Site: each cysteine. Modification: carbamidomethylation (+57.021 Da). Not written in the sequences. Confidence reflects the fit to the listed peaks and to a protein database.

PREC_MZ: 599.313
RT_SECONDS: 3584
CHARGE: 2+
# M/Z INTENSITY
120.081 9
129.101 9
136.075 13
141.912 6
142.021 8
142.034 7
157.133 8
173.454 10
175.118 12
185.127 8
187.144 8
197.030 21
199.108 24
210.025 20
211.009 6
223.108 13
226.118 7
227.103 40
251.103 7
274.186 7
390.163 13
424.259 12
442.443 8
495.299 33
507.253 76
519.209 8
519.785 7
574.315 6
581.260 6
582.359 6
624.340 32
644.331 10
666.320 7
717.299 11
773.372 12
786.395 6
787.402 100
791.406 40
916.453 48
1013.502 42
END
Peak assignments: [(136.08, "Y immonium"), (157.13, "a2"), (185.13, "b2"), (199.11, "internal-PE-CO"), (227.10, "internal-PE"), (390.16, "internal-PEY"), (424.26, "y4"), (495.30, "y5"), (507.25, "y9(2+)"), (519.21, "internal-PEYE"), (624.34, "y6"), (787.40, "y7"), (916.45, "b9"), (1013.50, "y9")]
Hits: {"LAPEYEAAATR[Label:13C(6)]": "99%"}
Modifications: a heavy SILAC label on R11
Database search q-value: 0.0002
Organism: Homo sapiens
Measured neutral mass: 1196.611 Da

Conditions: Species sampled: Homo sapiens. Peptides were produced with trypsin as the protease. The measurements used Orbitrap Fusion as the mass spectrometer and HCD for fragmentation.